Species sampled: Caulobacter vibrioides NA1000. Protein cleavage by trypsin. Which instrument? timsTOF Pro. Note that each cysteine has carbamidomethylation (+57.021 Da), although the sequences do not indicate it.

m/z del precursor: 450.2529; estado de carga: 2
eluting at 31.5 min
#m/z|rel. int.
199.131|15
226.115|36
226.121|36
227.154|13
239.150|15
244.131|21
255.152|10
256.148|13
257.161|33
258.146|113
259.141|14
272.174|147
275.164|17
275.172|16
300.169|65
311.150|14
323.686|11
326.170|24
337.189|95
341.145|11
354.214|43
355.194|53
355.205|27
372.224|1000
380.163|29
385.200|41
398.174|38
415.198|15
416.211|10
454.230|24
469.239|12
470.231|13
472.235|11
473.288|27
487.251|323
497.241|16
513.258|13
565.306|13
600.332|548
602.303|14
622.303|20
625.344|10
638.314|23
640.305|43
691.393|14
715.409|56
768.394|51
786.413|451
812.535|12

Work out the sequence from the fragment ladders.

A precursor at m/z 450.2529 with charge 2+ means a neutral mass of 898.491 Da.

Here is the y series, read from the C-terminus and starting from water plus a proton (19.018):
y2 275.172: +256.154 = a gap, perhaps K + Q
y3 372.224: +97.052 = P
y4 487.251: +115.027 = D
y5 600.332: +113.081 = L/I
y6 786.413: +186.081 = W
End of the y ladder to MH+: 113.09 = L/I

b series, read from the N-terminus, starting from a proton (1.007):
b2 300.169: +299.162 = a gap, perhaps L/I + W
b(n) 625.344: +325.175 = a stretch that the mass alone does not identify
Last b ion to whole peptide (MH+, less water): 256.14 = a gap, perhaps K + Q

So far the sequence reads LWLDP{256.154}, with masses in place of the unread parts. I and L are not distinguished.

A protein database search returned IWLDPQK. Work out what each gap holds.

256.154: QK, 256.154 by calculation
Its calculated mass is 898.491 Da, and the precursor gives 898.491.

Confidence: 0.99
Ion assignments: internal-PQ = 226.121; y4++ = 244.131; y2-H2O = 257.161; y2-NH3 = 258.146; a2 = 272.174; y2 = 275.172; b2 = 300.169; internal-LDP = 326.170; internal-DPQ = 341.145; y3-H2O = 354.214; y3-NH3 = 355.194; y3 = 372.224; y6-NH3++ = 385.200; internal-WLD = 415.198; internal-LDPQ = 454.230; y4-H2O = 469.239; y4-NH3 = 470.231; y4 = 487.251; y5 = 600.332; b5 = 625.344; y6-H2O = 768.394; y6 = 786.413